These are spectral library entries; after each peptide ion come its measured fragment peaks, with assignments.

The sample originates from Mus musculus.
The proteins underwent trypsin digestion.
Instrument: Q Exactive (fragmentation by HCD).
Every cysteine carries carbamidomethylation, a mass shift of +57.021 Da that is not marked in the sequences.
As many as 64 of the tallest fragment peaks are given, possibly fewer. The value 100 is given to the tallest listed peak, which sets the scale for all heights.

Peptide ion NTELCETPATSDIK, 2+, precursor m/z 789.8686
(101.409,6)
(102.056,13) imm E
(115.476,6)
(126.054,5)
(129.066,7)
(129.103,10) y_1-H2O
(137.371,6)
(141.508,5)
(143.081,9)
(147.113,11) y_1
(157.588,6)
(169.097,8) int PA
(171.077,18)
(172.072,6)
(181.061,7)
(182.039,6)
(188.103,17) a_2
(198.087,28) b_2-H2O
(199.071,21) b_2-NH3
(216.098,100) b_2
(231.097,8) int TE
(260.197,16) y_2
(273.873,6)
(290.080,10) int CE
(310.103,9)
(327.130,25) b_3-H2O
(345.141,43) b_3
(391.129,9) int CET
(458.226,7) b_4
(462.257,14) y_4
(472.204,21) int PATSD
(557.293,7)
(563.306,12) y_5
(713.381,8) y_7-H2O
(731.392,67) y_7
(791.894,7)
(832.441,32) y_8
(943.467,10) y_9-H2O
(961.474,20) y_9
(1121.518,33) y_10
(1122.514,34) y_10 iso1
(1207.945,6)
(1234.583,19) y_11
(1364.600,7)
Confidence: firm

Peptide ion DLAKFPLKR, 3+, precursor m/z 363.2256
(102.055,4)
(110.072,3)
(116.071,3)
(120.081,22) imm F
(129.102,82)
(131.118,3)
(143.118,100)
(157.134,3)
(158.092,4) y_1-NH3
(171.113,8)
(175.119,59) y_1
(183.149,9)
(195.113,3)
(213.122,4)
(222.124,2)
(231.112,4)
(231.149,5)
(240.134,15)
(241.117,8)
(242.150,4)
(243.181,3)
(249.123,12)
(251.048,3)
(257.179,45) y_4²⁺
(258.145,6)
(271.177,4)
(274.166,18)
(286.187,6) y_2-NH3
(288.202,8)
(299.208,5)
(300.848,16)
(303.214,46) y_2
(322.692,3)
(330.713,17) y_5²⁺
(344.218,9)
(345.687,3)
(359.241,9)
(360.189,3)
(375.698,4)
(377.218,4)
(386.230,11)
(387.202,3)
(388.186,4)
(395.233,4)
(405.214,8)
(410.241,7) b_4-H2O
(411.238,7)
(416.298,34) y_3
(428.250,12) b_4
(450.769,13)
(459.282,39)
(470.271,5)
(488.284,8)
(496.326,4) y_4-NH3
(513.351,62) y_4
(547.325,3) a_5
(557.305,3) b_5-H2O
(575.320,24) b_5
(601.365,4)
(608.312,3)
(660.419,35) y_5
(771.450,3)
(789.459,22)
(799.445,3)
Confidence: firm